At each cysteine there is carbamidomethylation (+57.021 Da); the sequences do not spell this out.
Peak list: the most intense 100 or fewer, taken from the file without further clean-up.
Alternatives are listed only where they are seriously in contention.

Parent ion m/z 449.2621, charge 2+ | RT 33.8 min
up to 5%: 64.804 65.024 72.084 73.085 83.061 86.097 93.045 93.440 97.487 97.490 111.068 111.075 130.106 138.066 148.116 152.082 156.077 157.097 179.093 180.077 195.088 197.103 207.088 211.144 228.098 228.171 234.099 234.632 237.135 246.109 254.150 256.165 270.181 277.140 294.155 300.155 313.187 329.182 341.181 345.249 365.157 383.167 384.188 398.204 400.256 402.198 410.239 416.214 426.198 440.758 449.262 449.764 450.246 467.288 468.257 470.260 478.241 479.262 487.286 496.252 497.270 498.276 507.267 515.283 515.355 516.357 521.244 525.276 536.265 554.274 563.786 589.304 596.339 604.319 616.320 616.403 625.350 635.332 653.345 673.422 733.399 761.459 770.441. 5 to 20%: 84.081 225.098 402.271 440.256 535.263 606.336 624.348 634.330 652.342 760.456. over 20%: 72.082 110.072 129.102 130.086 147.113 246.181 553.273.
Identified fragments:
147.113 y(1)
246.181 y(2)
345.249 y(3)
515.355 y(5)
673.422 y(7)
760.456 y(8)
225.098 b(2)
383.167 b(4)
553.273 b(6)
277.140 b(6)++
652.342 b(7)
129.102 y(1)-H2O
130.086 y(1)-NH3
228.171 y(2)-H2O
207.088 b(2)-H2O
365.157 b(4)-H2O
535.263 b(6)-H2O
634.330 b(7)-H2O
733.399 b(8)-H2O
197.103 a(2)
525.276 a(6)
624.348 a(7)
440.256 prec-H2O++
449.262 prec++
157.097 int. GV
228.098 int. STG-H2O
246.109 int. STG
270.181 int. VAV
329.182 int. TGVA
72.082 immonium V
84.081 immonium K-NH3
110.072 immonium H
73.085 immonium V M+1
111.075 immonium H M+1
130.106 y(1)-H2O M+1
148.116 y(1) M+1
440.758 prec-H2O++ M+1
449.764 prec++ M+1
516.357 y(5) M+1
536.265 b(6)-H2O M+1
554.274 b(6) M+1
625.350 a(7) M+1
635.332 b(7)-H2O M+1
653.345 b(7) M+1
761.459 y(8) M+1
Peptide call: HSTGVAVVK, moderate, 65%; or SHTGVAVVK, very low, 5%
Neutral mass: 896.510 Da

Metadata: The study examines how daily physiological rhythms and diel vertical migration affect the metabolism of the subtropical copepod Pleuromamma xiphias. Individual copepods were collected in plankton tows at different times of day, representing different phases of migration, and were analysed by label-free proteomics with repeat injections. Experimental condition: organism: Pleuromamma xiphias; material: whole body (single copepod); setting: open ocean, subtropical Atlantic, plankton tow. Proteolysis was carried out with trypsin. Mass spectrometer: Q Exactive. Fragmentation method: HCD.